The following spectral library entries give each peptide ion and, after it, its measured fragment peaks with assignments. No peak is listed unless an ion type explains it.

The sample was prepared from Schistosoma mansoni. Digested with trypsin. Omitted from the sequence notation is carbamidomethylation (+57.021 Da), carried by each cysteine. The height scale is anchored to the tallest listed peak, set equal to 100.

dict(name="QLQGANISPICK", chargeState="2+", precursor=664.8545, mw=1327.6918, productMz=[517.280, 604.312, 307.144, 959.499, 214.155, 101.071, 410.204, 353.182, 1070.532, 831.440, 242.150, 224.139, 902.477, 225.124, 794.415, 289.133, 1004.549, 594.301, 481.242, 371.175, 129.066, 1087.556, 420.227, 147.113, 586.302, 352.199, 129.102, 717.398, 133.043, 130.086, 708.371, 186.088, 370.210, 458.207, 814.412, 595.284, 211.144, 183.149, 290.117, 228.134, 499.269, 699.387, 298.176, 443.228], rel=[100, 72, 66, 44, 44, 39, 30, 28, 24, 19, 17, 16, 12, 11, 11, 10, 10, 10, 10, 9, 9, 9, 9, 8, 8, 8, 8, 7, 6, 6, 5, 5, 4, 4, 4, 4, 3, 3, 3, 3, 3, 3, 3, 3], ann=["y4", "y5", "y2", "y9", "a2", "a1", "b4-NH3", "b3-NH3", "y10-NH3", "y7", "b2", "b2-H2O", "y8", "b2-NH3", "b8-H2O", "y2-H2O", "b10-H2O", "b6-H2O", "b5-NH3", "internal-PIC", "internal-GA", "y10", "y3", "y1", "y5-H2O", "b3-H2O", "y1-H2O", "y6", "immonium C(cam)", "y1-NH3", "b7-NH3", "internal-QG", "b3", "internal-SPIC", "y7-NH3", "b6-NH3", "internal-PI", "internal-PI-CO", "y2-NH3", "internal-NI", "y4-H2O", "y6-H2O", "internal-ISP", "y8-NH3(2+)"])
Estimated confidence: confident

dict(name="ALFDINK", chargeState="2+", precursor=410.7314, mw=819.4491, productMz=[86.097, 157.133, 636.335, 261.156, 120.081, 129.103, 489.267, 185.128, 374.240, 263.103, 147.113, 84.081, 244.129, 201.123, 376.186, 228.135, 130.087, 235.108, 229.119, 490.232, 472.241, 243.146, 343.161, 200.140], rel=[100, 78, 26, 26, 24, 18, 15, 13, 13, 11, 8, 7, 6, 4, 4, 4, 3, 3, 3, 2, 2, 2, 2, 1], ann=["immonium L/I", "a2", "y5", "y2", "immonium F", "y1-H2O", "y4", "b2", "y3", "internal-FD", "y1", "immonium K-NH3", "y2-NH3", "internal-DI-CO", "internal-LFD", "internal-IN", "y1-NH3", "internal-FD-CO", "internal-DI", "internal-FDIN", "y4-NH3", "y2-H2O", "internal-DIN", "internal-IN-CO"])
Estimated confidence: confident

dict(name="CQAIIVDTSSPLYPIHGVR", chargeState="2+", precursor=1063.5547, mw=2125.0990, productMz=[360.133, 1540.812, 1441.747, 1326.716, 1654.901, 1051.605, 473.217, 289.096, 678.404, 1138.636, 1653.887, 1225.661, 468.269, 1635.876, 331.209, 445.222, 456.192, 343.108, 175.119, 586.300, 342.123, 272.070, 313.186, 332.140, 185.128], rel=[100, 94, 79, 54, 48, 42, 41, 39, 38, 30, 28, 25, 10, 5, 4, 4, 4, 3, 3, 3, 3, 2, 2, 2, 2], ann=["b3", "y14", "y13", "y12", "y15 M+1", "y9", "b4", "b2", "y6", "y10", "y15", "y11", "y4", "y15-H2O", "y3", "a4", "b4-NH3", "b3-NH3", "y1", "b5", "b3-H2O", "b2-NH3", "internal-QAI", "a3", "internal-AI"])
Estimated confidence: confident